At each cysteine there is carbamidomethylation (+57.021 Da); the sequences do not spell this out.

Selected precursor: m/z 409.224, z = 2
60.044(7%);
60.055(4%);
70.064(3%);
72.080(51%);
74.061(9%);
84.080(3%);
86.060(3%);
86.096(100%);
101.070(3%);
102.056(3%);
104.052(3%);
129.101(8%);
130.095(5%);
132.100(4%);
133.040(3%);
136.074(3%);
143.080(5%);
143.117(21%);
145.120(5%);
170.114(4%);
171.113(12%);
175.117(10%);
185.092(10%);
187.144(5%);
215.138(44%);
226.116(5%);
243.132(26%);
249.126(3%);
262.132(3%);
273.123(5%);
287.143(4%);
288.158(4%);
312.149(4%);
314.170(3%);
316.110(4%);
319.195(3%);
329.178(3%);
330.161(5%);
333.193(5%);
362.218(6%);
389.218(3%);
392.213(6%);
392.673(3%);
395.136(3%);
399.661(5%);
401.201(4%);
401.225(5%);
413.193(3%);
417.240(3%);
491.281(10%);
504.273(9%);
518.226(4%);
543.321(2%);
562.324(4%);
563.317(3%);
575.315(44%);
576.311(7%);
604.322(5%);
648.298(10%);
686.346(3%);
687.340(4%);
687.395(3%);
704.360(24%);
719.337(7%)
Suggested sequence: LEASIER [low, 45%]; or IEASLER [low, 45%]
Neutral mass: 816.433 Da
Peak assignments for the first candidate:
60.044(7%) "immonium S";
60.055(4%) "?";
70.064(3%) "?";
72.080(51%) "?";
74.061(9%) "?";
84.080(3%) "?";
86.060(3%) "?";
86.096(100%) "immonium L/I";
101.070(3%) "?";
102.056(3%) "immonium E";
104.052(3%) "?";
129.101(8%) "?";
130.095(5%) "?";
132.100(4%) "?";
133.040(3%) "?";
136.074(3%) "?";
143.080(5%) "?";
143.117(21%) "?";
145.120(5%) "?";
170.114(4%) "?";
171.113(12%) "?";
175.117(10%) "y1";
185.092(10%) "?";
187.144(5%) "?";
215.138(44%) "a2";
226.116(5%) "?";
243.132(26%) "b2";
249.126(3%) "?";
262.132(3%) "?";
273.123(5%) "?";
287.143(4%) "?";
288.158(4%) "y5(2+)";
312.149(4%) "?";
314.170(3%) "b3";
316.110(4%) "?";
319.195(3%) "?";
329.178(3%) "?";
330.161(5%) "SIE internal";
333.193(5%) "?";
362.218(6%) "?";
389.218(3%) "?";
392.213(6%) "?";
392.673(3%) "?";
395.136(3%) "?";
399.661(5%) "?";
401.201(4%) "b4";
401.225(5%) "?";
413.193(3%) "?";
417.240(3%) "y3";
491.281(10%) "?";
504.273(9%) "y4";
518.226(4%) "?";
543.321(2%) "?";
562.324(4%) "?";
563.317(3%) "?";
575.315(44%) "y5";
576.311(7%) "?";
604.322(5%) "?";
648.298(10%) "?";
686.346(3%) "y6-H2O";
687.340(4%) "y6-NH3";
687.395(3%) "?";
704.360(24%) "y6";
719.337(7%) "?"

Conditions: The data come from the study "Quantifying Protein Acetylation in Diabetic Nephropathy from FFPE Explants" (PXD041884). Material from Homo sapiens was analysed. The sample: material: kidney explant tissue (formalin-fixed paraffin-embedded); clinical group: non-diabetic control. The protease here was trypsin. Instrument: 6550 iFunnel Q-TOF LC/MS; fragmentation: CID.